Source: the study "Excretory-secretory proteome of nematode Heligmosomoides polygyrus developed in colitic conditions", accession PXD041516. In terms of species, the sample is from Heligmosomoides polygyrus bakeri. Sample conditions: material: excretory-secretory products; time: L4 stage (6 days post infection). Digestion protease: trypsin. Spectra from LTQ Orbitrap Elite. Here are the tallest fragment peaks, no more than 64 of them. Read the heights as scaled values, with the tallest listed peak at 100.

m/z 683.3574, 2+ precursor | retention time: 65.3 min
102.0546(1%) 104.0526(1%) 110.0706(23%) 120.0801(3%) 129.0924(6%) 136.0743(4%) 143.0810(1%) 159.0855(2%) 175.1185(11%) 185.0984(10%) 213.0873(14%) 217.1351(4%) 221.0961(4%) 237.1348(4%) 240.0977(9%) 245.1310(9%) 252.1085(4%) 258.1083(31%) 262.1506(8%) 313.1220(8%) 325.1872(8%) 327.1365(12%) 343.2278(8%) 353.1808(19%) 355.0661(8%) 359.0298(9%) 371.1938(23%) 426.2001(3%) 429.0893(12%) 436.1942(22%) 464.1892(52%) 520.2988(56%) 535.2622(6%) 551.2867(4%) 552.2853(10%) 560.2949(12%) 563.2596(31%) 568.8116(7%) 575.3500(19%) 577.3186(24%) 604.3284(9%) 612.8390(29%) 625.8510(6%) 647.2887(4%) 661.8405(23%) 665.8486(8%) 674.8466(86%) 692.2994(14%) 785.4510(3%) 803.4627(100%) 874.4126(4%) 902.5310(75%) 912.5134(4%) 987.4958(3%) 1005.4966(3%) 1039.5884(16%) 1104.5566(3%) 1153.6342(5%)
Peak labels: 803.4627 (y7) | 674.8466 (parent-NH3 2+) | 902.5310 (y8) | 520.2988 (y9 2+) | 464.1892 (b4) | 563.2596 (b5) | 612.8390 (y11 2+) | 577.3186 (y10 2+) | 110.0706 (H immonium) | 436.1942 (a4) | 575.3500 (y5) | 1039.5884 (y9) | 692.2994 (b6) | 213.0873 (b2) | 175.1185 (y1) | 604.3284 (y11-NH3 2+) | 262.1506 (y2) | 568.8116 (y10-NH3 2+) | 535.2622 (a5) | 1153.6342 (y10) | 237.1348 (int(HV)) | 874.4126 (b8-H2O) | 252.1085 (int(NH)) | 1005.4966 (b9) | 987.4958 (b9-H2O) | 785.4510 (y7-H2O) | 102.0546 (E immonium)
Top hit: (+26)-DANHVEVTIVSR
Match probability: 85%
Close rivals: none of these (15%)
Theoretical neutral mass: 1364.7048 Da; Mass error: -3.4 ppm; Explained intensity: 70%; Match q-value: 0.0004; Observed mass: 1364.700 Da; Order not fixed by the main ion series: T8-I9